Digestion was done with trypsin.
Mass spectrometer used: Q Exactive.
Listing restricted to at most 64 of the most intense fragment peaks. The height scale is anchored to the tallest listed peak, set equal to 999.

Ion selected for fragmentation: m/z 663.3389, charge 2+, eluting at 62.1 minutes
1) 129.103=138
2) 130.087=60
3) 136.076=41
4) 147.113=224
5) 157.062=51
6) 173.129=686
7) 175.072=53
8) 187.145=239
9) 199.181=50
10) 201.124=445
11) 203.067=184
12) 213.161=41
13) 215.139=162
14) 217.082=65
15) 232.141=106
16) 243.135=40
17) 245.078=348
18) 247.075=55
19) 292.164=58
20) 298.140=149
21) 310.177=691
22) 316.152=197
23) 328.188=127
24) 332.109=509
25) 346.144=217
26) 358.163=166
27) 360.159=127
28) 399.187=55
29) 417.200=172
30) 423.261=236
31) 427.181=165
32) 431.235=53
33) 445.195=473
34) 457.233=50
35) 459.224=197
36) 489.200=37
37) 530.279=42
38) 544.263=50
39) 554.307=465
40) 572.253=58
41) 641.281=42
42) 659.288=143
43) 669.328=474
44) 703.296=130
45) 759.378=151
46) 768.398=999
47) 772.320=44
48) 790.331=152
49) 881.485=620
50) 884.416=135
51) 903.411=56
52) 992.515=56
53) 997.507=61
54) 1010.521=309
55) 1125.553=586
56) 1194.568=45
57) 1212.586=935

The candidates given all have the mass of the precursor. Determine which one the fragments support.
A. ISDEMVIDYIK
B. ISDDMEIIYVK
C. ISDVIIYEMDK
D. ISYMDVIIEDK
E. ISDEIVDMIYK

ISDEIVDMIYK, option E.

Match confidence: confident
Ions assigned: 129.103 [y1-18], 130.087 [y1-17], 136.076 [Imm-Y], 147.113 [y1], 173.129 [a2], 175.072 [int(SD-28)], 201.124 [b2], 203.067 [int(SD)], 213.161 [int(IV)], 215.139 [int(EI-28)], 217.082 [int(DE-28)], 243.135 [int(EI)], 245.078 [int(DE)], 247.075 [int(DM)], 292.164 [y2-18], 298.140 [b3-18], 310.177 [y2], 316.152 [b3], 328.188 [int(IVD)], 332.109 [int(SDE)], 346.144 [int(VDM)], 358.163 [int(DEI)], 360.159 [int(DMI)], 417.200 [a4], 423.261 [y3], 427.181 [b4-18], 445.195 [b4], 457.233 [int(DEIV)], 554.307 [y4], 669.328 [y5], 768.398 [y6], 881.485 [y7], 903.411 [b8], 992.515 [y8-18], 1010.521 [y8], 1125.553 [y9], 1194.568 [y10-18], 1212.586 [y10]